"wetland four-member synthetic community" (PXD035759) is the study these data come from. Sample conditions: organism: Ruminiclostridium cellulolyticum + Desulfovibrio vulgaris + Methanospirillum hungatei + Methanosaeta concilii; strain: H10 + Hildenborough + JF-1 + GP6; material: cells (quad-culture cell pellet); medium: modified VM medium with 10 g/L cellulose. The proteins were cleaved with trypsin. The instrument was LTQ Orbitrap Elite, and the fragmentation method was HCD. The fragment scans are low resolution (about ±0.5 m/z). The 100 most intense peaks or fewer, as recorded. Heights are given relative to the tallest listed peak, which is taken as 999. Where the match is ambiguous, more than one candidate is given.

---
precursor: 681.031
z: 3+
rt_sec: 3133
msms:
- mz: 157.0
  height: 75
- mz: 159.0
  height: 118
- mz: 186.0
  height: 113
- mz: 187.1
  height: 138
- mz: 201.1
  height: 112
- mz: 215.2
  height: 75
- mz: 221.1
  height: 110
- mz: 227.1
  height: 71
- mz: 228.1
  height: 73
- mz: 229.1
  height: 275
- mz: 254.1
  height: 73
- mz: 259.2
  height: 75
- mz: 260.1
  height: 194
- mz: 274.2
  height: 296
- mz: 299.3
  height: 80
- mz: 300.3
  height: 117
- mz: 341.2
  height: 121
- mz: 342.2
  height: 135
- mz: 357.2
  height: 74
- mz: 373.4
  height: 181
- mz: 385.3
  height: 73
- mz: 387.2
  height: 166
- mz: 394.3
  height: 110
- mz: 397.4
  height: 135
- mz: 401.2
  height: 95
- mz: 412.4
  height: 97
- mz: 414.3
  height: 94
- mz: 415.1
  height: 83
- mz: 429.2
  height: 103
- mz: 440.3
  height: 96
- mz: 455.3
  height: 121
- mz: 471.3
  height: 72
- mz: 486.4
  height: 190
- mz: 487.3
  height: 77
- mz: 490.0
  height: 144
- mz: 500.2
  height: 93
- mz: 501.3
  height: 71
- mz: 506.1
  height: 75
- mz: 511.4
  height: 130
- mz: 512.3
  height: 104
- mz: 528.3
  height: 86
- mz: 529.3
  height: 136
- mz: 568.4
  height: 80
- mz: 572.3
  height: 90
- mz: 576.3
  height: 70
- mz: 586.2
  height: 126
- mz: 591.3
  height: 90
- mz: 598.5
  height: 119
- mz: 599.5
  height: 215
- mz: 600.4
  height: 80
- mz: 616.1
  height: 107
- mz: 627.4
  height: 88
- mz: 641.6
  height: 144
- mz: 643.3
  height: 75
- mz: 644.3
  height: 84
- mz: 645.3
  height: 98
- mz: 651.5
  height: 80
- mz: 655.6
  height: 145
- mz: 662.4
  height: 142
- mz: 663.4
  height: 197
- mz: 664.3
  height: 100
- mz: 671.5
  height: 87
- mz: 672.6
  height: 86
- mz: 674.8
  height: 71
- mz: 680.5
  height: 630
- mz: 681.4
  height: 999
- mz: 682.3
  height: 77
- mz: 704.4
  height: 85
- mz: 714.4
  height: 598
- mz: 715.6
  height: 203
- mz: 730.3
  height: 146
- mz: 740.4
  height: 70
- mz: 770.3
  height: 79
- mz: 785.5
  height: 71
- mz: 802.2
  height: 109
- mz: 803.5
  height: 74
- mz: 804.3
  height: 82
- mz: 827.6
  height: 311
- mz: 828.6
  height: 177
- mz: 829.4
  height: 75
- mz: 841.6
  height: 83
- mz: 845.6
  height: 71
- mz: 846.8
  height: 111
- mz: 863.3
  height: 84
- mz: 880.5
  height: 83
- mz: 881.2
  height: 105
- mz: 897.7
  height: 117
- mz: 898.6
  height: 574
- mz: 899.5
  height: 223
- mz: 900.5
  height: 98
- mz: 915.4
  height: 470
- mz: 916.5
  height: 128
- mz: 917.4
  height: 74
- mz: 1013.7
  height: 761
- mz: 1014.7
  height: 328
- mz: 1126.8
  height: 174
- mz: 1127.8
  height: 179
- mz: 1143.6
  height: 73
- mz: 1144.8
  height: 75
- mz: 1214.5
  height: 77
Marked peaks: 373.4 -> y3; 486.4 -> y4; 599.5 -> y5; 714.4 -> y6; 827.6 -> y7; 898.6 -> y8; 1013.7 -> y9; 1126.8 -> y10; 159.0 -> b2; 274.2 -> b3; 387.2 -> b4; 730.3 -> b7; 915.4 -> b9; 572.3 -> b11^2+; 770.3 -> b8-17; 487.3 -> y4 iso1; 600.4 -> y5 iso1; 715.6 -> y6 iso1; 828.6 -> y7 iso1; 899.5 -> y8 iso1; 916.5 -> b9 iso1; 1014.7 -> y9 iso1
Candidates, best first:
- TGDINNDGQIDALDLLLLK [confident, 99%]
Mods: none | Theoretical neutral mass: 2040.0739 Da | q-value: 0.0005 | Precursor neutral mass: 2040.071 Da | Residues the ladder does not order: T1-G2, N5-D7, G8-Q9, L17-K19